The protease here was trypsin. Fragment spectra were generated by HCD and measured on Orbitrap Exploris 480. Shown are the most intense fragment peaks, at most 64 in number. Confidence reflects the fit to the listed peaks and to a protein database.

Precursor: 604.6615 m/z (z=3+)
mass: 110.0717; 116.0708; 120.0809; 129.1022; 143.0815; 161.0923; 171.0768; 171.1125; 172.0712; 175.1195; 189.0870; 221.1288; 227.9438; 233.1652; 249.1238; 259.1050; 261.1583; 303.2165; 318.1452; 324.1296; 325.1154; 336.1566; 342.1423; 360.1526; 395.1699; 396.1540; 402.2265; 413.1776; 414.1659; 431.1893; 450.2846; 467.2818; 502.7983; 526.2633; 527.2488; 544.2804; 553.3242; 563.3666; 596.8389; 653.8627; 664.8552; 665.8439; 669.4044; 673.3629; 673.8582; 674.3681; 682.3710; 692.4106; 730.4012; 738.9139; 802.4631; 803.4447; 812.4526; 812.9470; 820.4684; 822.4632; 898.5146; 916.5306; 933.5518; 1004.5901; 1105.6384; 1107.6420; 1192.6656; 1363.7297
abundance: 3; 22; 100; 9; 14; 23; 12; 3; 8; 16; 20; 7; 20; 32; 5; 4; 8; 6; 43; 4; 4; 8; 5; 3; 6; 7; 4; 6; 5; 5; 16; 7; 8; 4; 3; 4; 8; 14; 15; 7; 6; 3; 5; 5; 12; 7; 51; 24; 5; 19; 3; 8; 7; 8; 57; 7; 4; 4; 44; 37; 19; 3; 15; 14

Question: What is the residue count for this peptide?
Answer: It contains 16 residues.

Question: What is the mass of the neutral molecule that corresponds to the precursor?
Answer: The neutral mass is 1810.963 Da, from (m/z − 1.00728) × 3.

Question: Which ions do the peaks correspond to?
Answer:
- 120.0809: F immonium
- 161.0923: a2
- 171.0768: b2-H2O
- 171.1125: internal IG
- 172.0712: internal GN
- 175.1195: y1
- 189.0870: b2
- 221.1288: internal TF-CO
- 233.1652: internal FI-CO
- 249.1238: internal TF
- 259.1050: internal GNS
- 261.1583: internal FI
- 303.2165: y2
- 318.1452: b3-H2O
- 336.1566: b3
- 360.1526: internal GNST
- 402.2265: y6-NH3^2+
- 450.2846: y3
- 467.2818: y7^2+
- 502.7983: y8^2+
- 553.3242: y9^2+
- 563.3666: y4
- 596.8389: y10^2+
- 653.8627: y11^2+
- 673.3629: y12-H2O^2+
- 673.8582: y12-NH3^2+
- 682.3710: y12^2+
- 692.4106: y5
- 730.4012: y13-NH3^2+
- 738.9139: y13^2+
- 802.4631: y6-H2O
- 803.4447: y6-NH3
- 812.4526: y14^2+
- 812.9470: y14^2+ 13C
- 820.4684: y6
- 916.5306: y7-NH3
- 933.5518: y7
- 1004.5901: y8
- 1105.6384: y9
- 1192.6656: y10
- 1363.7297: y12

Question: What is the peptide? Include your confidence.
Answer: STFIGNSTAIQELFKR
Match confidence: almost certain, 99%
Competing matches: n/a

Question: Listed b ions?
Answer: b2 and b3.

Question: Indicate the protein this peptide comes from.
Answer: Tubulin beta-3 chain (Tubb3, Q9ERD7, Mus musculus), residues 365 to 380 (other genes whose proteins hold it: 1).

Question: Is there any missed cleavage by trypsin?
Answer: Cleavage did not occur after K15; the total is 1.

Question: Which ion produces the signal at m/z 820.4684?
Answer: The peak at m/z 820.4684 belongs to y6, i.e. the last 6 residues (QELFKR), charge 1+.